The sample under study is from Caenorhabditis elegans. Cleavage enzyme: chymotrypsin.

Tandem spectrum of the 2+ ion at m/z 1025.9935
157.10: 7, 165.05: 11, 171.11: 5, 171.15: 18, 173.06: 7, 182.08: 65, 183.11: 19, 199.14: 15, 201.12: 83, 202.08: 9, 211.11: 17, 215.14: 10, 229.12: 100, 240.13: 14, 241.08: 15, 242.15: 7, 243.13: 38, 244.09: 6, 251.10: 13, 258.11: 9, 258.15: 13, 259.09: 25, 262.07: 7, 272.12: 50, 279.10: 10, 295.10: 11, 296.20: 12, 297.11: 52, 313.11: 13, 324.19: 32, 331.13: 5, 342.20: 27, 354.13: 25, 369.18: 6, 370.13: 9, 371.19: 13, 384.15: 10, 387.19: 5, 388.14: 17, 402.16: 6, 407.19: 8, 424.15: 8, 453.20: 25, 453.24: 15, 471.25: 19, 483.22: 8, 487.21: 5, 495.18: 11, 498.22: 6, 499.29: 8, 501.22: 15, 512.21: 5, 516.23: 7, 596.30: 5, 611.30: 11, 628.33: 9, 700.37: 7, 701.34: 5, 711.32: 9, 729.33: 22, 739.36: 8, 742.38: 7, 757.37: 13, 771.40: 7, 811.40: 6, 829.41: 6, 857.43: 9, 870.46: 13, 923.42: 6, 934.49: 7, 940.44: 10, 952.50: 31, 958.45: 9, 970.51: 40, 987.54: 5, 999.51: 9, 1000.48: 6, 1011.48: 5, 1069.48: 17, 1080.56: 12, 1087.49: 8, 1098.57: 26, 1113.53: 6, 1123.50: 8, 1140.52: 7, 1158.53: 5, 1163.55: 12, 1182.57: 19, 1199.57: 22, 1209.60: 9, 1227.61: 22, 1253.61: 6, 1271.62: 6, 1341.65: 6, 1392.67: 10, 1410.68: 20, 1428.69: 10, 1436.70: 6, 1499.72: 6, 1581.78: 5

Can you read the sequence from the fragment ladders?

The 2+ precursor at m/z 1025.9935 corresponds to a neutral mass of 2049.972 Da.

From a start of water plus a proton (19.018), the y ions read from the C-terminal end:
y1 182.08: +163.06 = Y
y2 297.11: +115.03 = D
y3 354.13: +57.02 = G
y4 453.20: +99.07 = V
From: last y ion; to: whole peptide (MH+); difference: 1597.78 = a gap of unknown composition

b series, N-terminal end first, starting from the mass of a proton (1.007):
b2 229.12: +228.11 = tentatively D + L/I, or E + V, or M + P, order unknown
b3 342.20: +113.08 = L/I
b4 471.25: +129.05 = E
b6 729.33: +258.08 = a gap consistent with E + E
b7 857.43: +128.10 = K
b8 970.51: +113.08 = L/I
b9 1098.57: +128.06 = Q
b10 1227.61: +129.04 = E
b11 1341.65: +114.04 = N
b12 1428.69: +87.04 = S
b13 1499.72: +71.03 = A

Between the cleavages of b 1499.72 and y 453.20, by the precursor mass: 99.07 = V

The steps fix (228.11 Da)LE(258.08 Da)KLQENSAVVGDY, where a mass stands for residues that they leave open. Each L may be isoleucine.

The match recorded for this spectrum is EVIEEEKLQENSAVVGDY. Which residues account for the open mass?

EV accounts for the 228.11 gap (calc. 228.111).
EE accounts for the 258.08 gap (calc. 258.085).
Peptide mass: 2049.974 Da (calculated).

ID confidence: 99%
What each peak is: y1 at 182.08 | y2 at 297.11 | y3 at 354.13 | y4 at 453.20 | b2 at 229.12 | b3 at 342.20 | b4 at 471.25 | b6 at 729.33 | b7 at 857.43 | b8 at 970.51 | b9 at 1098.57 | b10 at 1227.61 | b11 at 1341.65 | b12 at 1428.69 | b13 at 1499.72 | y2-H2O at 279.10 | b2-H2O at 211.11 | b3-H2O at 324.19 | b4-H2O at 453.24 | b6-H2O at 711.32 | b8-H2O at 952.50 | b9-H2O at 1080.56 | b10-H2O at 1209.60 | b12-H2O at 1410.68 | b14-NH3 at 1581.78 | a2 at 201.12 | a6 at 701.34 | internal VG at 157.10 | internal AV at 171.11 | internal VV-CO at 171.15 | internal GD at 173.06 | internal VV at 199.14 | internal NS at 202.08 | internal IE-CO at 215.14 | internal EK-H2O at 240.13 | internal EE-H2O at 241.08 | internal LQ at 242.15 | internal IE at 243.13 | internal EN at 244.09 | internal QE at 258.11 | internal EK at 258.15 | internal EE at 259.09 | internal VGD at 272.12 | internal ENS-H2O at 313.11 | internal ENS at 331.13 | internal EEK-H2O at 369.18 | internal EEE-H2O at 370.13 | internal LQE at 371.19 | internal EEK at 387.19 | internal EEE at 388.14 | internal ENSA at 402.16 | internal EKLQ at 499.29 | internal IEEE at 501.22 | internal EEEK at 516.23